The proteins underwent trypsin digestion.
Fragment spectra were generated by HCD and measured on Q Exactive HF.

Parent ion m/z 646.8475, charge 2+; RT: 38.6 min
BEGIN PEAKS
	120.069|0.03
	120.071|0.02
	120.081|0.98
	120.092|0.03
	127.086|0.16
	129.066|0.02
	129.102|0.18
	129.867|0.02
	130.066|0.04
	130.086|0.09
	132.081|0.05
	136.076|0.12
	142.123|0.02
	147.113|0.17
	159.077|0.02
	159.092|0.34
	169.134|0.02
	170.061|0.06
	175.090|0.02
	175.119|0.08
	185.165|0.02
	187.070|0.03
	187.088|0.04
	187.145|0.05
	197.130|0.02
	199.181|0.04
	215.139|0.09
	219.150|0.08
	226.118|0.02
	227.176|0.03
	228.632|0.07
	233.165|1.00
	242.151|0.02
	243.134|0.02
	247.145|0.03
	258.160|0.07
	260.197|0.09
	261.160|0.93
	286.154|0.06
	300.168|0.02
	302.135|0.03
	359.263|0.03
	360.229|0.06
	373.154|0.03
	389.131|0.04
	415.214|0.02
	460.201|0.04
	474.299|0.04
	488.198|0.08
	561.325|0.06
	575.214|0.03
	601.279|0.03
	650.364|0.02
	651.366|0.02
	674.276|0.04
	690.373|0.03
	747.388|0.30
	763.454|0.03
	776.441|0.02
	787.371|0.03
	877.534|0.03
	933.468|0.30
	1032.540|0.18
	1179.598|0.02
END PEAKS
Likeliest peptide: LFVWGESDVLK (very strong)
Monoisotopic mass: 1291.6812 Da | Mass error: -0.6 ppm | Precursor neutral mass: 1291.680 Da | Residues whose order the peaks leave open: none
Fragment annotation: 147.11 is y1, 260.20 is y2, 359.26 is y3, 474.30 is y4, 561.33 is y5, 690.37 is y6, 747.39 is y7, 933.47 is y8, 1032.54 is y9, 1179.60 is y10, 261.16 is b2, 360.23 is b3, 129.10 is y1-H2O, 130.09 is y1-NH3, 233.17 is a2, 159.08 is internal GE-CO, 187.07 is internal GE, 219.15 is internal FV-CO, 247.15 is internal FV, 258.16 is internal VW-CO, 286.15 is internal VW, 302.14 is internal SDV, 389.13 is internal GESD, 120.08 is imm(F), 159.09 is imm(W)